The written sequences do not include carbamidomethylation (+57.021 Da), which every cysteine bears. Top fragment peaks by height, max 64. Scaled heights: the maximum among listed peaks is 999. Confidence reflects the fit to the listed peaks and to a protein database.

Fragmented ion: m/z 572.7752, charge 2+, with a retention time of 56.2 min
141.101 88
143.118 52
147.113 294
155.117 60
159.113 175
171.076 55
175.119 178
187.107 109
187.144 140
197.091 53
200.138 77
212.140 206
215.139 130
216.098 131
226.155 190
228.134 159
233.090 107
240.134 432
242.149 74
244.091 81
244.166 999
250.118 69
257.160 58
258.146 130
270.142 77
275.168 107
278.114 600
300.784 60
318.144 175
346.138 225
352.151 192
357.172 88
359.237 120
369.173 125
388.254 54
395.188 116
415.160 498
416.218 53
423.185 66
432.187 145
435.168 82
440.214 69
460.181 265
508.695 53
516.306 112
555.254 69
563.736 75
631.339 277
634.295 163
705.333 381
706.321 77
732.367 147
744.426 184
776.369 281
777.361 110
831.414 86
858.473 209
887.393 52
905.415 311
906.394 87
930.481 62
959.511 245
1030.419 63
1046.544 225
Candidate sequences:
#1 (+26.02)-VNEAACDIAR	0.75
Peak identities: y1 (175.119) | y3 (359.237) | y5 (634.295) | y6 (705.333) | y7 (776.369) | y8 (905.415) | b2 (240.134) | b3 (369.173) | b4 (440.214) | y8-H2O (887.393) | b3-NH3 (352.151) | b4-NH3 (423.185) | a2 (212.140) | int ACDI (460.181)

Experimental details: Species: Rattus norvegicus. Sample conditions: strain: Sprague-Dawley; material: liver; treatment: disulfiram; dose: 100 mg/kg body weight; medium: standard diet; time: 12 weeks. The digestion used trypsin. Measured on Q Exactive (HCD).